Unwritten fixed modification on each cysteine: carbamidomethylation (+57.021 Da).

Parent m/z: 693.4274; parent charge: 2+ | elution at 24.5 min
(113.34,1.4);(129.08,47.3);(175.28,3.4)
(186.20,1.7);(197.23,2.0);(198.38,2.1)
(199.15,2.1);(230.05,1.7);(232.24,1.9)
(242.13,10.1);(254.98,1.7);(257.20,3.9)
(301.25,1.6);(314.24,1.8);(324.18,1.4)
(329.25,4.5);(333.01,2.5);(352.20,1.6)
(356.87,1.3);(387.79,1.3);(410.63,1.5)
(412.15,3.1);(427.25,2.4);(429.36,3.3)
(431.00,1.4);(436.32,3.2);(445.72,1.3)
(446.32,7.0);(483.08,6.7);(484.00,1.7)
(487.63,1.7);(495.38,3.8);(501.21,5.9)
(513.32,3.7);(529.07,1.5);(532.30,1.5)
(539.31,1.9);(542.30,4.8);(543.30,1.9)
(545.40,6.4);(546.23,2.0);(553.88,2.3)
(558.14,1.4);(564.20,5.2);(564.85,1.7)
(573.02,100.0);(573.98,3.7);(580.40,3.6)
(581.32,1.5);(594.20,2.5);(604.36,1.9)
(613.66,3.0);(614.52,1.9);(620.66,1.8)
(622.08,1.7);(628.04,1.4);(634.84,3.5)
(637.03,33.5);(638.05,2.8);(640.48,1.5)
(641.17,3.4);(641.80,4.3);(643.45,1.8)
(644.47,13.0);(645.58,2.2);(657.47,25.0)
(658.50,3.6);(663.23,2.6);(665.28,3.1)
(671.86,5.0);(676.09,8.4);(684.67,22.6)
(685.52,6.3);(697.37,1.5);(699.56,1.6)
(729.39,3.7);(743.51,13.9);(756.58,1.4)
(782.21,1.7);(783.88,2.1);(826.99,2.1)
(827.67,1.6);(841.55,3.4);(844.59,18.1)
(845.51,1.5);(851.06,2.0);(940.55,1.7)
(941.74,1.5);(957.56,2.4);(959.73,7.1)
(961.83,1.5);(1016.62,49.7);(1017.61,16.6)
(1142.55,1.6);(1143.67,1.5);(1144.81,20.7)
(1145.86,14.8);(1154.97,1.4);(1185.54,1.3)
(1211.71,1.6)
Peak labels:
175.28 y1
446.32 y4
545.40 y5
644.47 y6
743.51 y7
844.59 y8
959.73 y9
1016.62 y10
1144.81 y11
573.02 y11++
637.03 y12++
242.13 b2
427.25 b4
542.30 b5
841.55 b8
429.36 y4-NH3
684.67 prec-H2O++
543.30 b5 13C
546.23 y5 13C
645.58 y6 13C
845.51 y8 13C
1017.61 y10 13C
1145.86 y11 13C
Top hit: IKKGDTVVVLTGR
Conf.: 0.99
Also possible: -
Mods: none
Calculated monoisotopic mass: 1384.8402 Da
Mass error: +0.0 ppm
Explained intensity: 58%
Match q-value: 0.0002
Protein: Large ribosomal subunit protein uL24 (rplX, A9W4S9)
Protein positions: 5-17
Taxon: Methylorubrum extorquens

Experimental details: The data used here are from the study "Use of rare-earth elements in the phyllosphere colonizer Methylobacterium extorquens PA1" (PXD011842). Sample source (organism): Methylorubrum extorquens PA1. Sample details: strain: PA1; material: bacterial cells. Proteins were proteolysed with trypsin. Fragmentation: HCD; instrument: Orbitrap Fusion. Fragment masses are of low resolution, good to about 0.5 m/z.